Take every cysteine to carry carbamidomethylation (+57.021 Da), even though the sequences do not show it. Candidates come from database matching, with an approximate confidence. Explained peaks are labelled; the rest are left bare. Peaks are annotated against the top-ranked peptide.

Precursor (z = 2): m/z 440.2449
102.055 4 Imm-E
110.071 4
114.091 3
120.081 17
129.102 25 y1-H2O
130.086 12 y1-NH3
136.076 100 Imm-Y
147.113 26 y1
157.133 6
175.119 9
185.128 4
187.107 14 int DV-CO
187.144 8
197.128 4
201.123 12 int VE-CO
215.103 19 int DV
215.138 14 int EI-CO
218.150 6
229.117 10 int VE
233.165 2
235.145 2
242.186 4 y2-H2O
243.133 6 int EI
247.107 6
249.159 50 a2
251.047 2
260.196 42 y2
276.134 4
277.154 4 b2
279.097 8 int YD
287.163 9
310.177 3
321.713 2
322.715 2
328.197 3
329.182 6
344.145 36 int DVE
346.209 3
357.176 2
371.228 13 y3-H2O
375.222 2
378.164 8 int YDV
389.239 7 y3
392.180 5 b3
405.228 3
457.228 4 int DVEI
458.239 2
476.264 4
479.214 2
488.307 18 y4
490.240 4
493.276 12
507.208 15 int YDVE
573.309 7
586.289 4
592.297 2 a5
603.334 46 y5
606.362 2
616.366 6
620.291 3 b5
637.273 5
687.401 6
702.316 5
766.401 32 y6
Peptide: LYDVEIK
Estimated confidence: secure
PTMs: none | Calculated monoisotopic mass: 878.4749 Da | Intensity explained: 75% | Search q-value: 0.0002 | Order not fixed by the main ion series: none

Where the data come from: Origin (species): Homo sapiens. Recorded for this sample: strain: VCaP; material: prostate cancer cell line. The digest was prepared with trypsin. Instrument used: Q Exactive Plus. Fragmentation used: HCD.